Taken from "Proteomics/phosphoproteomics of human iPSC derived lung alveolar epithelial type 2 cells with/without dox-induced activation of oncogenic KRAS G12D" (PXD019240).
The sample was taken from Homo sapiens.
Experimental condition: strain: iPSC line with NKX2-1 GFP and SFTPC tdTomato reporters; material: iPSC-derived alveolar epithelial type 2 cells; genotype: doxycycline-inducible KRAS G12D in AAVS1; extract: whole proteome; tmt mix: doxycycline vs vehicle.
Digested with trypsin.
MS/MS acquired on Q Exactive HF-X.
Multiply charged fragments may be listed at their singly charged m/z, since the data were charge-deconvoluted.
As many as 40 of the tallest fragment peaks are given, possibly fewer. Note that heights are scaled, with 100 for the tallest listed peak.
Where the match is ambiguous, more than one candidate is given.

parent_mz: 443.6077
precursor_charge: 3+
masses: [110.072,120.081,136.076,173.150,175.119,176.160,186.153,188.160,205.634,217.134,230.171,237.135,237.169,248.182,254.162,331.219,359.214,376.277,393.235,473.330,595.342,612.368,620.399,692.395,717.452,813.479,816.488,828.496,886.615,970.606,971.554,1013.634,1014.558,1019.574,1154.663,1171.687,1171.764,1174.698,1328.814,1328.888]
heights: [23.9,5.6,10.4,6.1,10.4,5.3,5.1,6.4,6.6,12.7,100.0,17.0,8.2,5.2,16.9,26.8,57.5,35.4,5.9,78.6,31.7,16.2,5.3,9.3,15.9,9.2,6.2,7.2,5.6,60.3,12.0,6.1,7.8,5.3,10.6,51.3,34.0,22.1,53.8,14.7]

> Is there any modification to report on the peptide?
Yes: a TMT 6/10/11-plex tag on the N-terminus and a TMT 6/10/11-plex tag on K7.

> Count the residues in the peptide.
It contains 7 residues.

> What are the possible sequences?
1. (+229.16)-EPRPFPK(+229.16) - high

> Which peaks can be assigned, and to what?
230.171 tag ion, 473.330 y2, 970.606 y6, 359.214 b1, 1328.814 precursor, 376.277 y1, 595.342 b3-NH3, 331.219 a1, 254.162 int(PR), 612.368 b3, 717.452 y4, 692.395 b4-NH3, 237.169 y2++, 120.081 immonium F, 620.399 y3

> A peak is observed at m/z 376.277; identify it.
You are looking at y1 at m/z 376.277, which corresponds to the last residue (K), charge 1+.

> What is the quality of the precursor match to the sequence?
Theoretical m/z 443.6079; mass error -0.4 ppm.